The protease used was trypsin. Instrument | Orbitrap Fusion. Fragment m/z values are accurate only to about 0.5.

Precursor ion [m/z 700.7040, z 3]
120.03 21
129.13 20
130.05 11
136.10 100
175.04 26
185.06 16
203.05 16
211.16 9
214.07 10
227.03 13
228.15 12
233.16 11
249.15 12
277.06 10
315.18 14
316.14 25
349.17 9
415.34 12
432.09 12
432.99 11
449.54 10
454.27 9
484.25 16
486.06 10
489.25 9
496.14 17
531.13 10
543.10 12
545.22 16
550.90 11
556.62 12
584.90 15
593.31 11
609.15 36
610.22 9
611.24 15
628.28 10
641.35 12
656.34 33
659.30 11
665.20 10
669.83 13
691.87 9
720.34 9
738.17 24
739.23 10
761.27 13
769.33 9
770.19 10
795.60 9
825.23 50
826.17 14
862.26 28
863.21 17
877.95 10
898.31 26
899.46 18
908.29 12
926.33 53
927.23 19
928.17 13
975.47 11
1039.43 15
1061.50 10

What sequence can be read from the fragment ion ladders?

The neutral mass is 2099.090 Da for the 3+ precursor at m/z 700.7040.

y ions read from the C-terminal end; the starting point is water plus a proton (19.018):
y? 349.17: +330.15 = a gap, left open
y? 496.14: +146.97 = a gap consistent with F, or M(+15.99)
y? 609.15: +113.01 = L/I
y? 738.17: +129.02 = E
y? 825.23: +87.06 = S
y? 926.33: +101.10 = T
y? 1039.43: +113.10 = L/I
Last y ion to MH+: 1060.67 = a gap, left open

The b-ion series, read from the N-terminus, with a start of 1.007 (one proton):
b2 203.05: +202.04 = possibly A + M, or D + S, or T + T (order not shown)
b3 316.14: +113.09 = L/I
b5 543.10: +226.96 = possibly A + R, or K/Q + V, or L/I + N (order not shown)
b6 656.34: +113.24 = L/I
b7 769.33: +112.99 = L/I
b8 898.31: +128.98 = E
b9 1061.50: +163.19 = Y

These singly charged ions give only part of the sequence: (202.04 Da)L(226.96 Da)LLEYLTSEL(146.97 Da)(330.15 Da). Each L may be isoleucine.

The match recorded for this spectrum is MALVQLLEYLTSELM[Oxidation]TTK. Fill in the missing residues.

MA weighs 202.078, for the gap of 202.04.
VQ weighs 227.127, for the gap of 226.96.
M[Oxidation] weighs 147.035, for the gap of 146.97.
TTK weighs 330.190, for the gap of 330.15.
Calculated mass 2099.089 Da; observed 2099.090 Da.

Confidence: 99%
Assigned peaks: 136.10 -> Imm-Y, 175.04 -> a2 or y3^2, 185.06 -> b2-H2O, 203.05 -> b2, 316.14 -> b3, 349.17 -> y3, 496.14 -> y4, 531.13 -> b9^2, 543.10 -> b5, 609.15 -> y5, 610.22 -> y5 M+1, 656.34 -> b6, 738.17 -> y6, 739.23 -> y6 M+1, 769.33 -> b7, 825.23 -> y7, 826.17 -> y7 M+1, 898.31 -> b8, 899.46 -> b8 M+1, 908.29 -> y8-H2O, 926.33 -> y8, 927.23 -> y8 M+1, 1039.43 -> y9, 1061.50 -> b9